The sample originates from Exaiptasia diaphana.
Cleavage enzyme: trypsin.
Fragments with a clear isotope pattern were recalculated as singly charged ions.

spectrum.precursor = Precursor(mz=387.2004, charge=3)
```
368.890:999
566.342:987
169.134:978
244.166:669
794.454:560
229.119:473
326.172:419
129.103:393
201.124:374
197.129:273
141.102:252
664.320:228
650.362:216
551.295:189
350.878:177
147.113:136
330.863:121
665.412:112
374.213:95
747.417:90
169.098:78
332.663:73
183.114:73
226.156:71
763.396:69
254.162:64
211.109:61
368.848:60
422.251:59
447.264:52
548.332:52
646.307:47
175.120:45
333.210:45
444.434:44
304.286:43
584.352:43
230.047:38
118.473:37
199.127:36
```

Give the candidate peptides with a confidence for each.
APVEVPRS[+79.9663]PK
Chance of being right: 0.99

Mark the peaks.
147.113 -> y1; 244.166 -> y2; 664.320 -> y5; 332.663 -> y5 2+; 763.396 -> y6; 169.098 -> b2; 129.103 -> y1-H2O; 226.156 -> y2-H2O; 566.342 -> y5-H3PO4; 646.307 -> y5-H2O; 665.412 -> y6-H3PO4; 333.210 -> y6-H3PO4 2+; 794.454 -> y7-H3PO4; 447.264 -> y8-H3PO4 2+; 141.102 -> a2; 326.172 -> int(PVE)

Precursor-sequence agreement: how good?
That is an error of -0.4 ppm, since the calculated m/z is 387.2006.

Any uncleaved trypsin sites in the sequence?
Missed sites: 1, after R7.

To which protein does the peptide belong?
Acetyl-CoA carboxylase (A0A913XDL4), residues 1112 to 1121.